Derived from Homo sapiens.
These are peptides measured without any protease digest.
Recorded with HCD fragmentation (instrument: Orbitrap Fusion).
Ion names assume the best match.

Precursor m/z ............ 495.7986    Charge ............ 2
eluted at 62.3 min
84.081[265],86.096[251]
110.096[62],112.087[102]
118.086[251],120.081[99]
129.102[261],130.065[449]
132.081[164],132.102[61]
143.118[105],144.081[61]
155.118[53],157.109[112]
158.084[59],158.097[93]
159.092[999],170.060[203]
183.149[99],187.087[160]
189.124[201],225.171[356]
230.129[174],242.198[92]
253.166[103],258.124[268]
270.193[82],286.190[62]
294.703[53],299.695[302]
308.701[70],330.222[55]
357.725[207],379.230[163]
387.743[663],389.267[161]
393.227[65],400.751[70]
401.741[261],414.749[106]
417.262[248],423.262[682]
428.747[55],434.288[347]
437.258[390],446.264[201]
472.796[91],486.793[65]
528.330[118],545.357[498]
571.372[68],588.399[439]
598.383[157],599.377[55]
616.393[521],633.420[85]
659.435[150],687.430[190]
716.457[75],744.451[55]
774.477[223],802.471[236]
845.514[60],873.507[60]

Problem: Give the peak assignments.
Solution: 118.09 -> y1, 189.12 -> y2, 270.19 -> b2, 417.26 -> b3, 545.36 -> b4, 616.39 -> b5, 308.70 -> b5++, 802.47 -> b6, 401.74 -> b6++, 873.51 -> b7, 437.26 -> b7++, 253.17 -> b2-NH3, 528.33 -> b4-NH3, 598.38 -> b5-H2O, 299.70 -> b5-H2O++, 393.23 -> b6-NH3++, 428.75 -> b7-NH3++, 242.20 -> a2, 389.27 -> a3, 588.40 -> a5, 774.48 -> a6, 845.51 -> a7, 486.79 -> p-H2O++, 230.13 -> int. AW-CO, 258.12 -> int. AW, 84.08 -> immonium K-NH3, 86.10 -> immonium L/I, 112.09 -> immonium R-NH3, 120.08 -> immonium F, 159.09 -> immonium W

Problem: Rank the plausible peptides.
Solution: RIFKAWAV [99%]

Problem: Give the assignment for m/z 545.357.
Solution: m/z 545.357, ion b4, the first 4 residues (RIFK), charge 1+.

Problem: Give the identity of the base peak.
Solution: At m/z 159.092 the ion is immonium W, which denotes the immonium ion of tryptophan.

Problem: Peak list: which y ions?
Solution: y1 and y2.

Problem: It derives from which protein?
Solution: Interferon regulatory factor 7 (IRF7, Q92985), residues 58 to 65.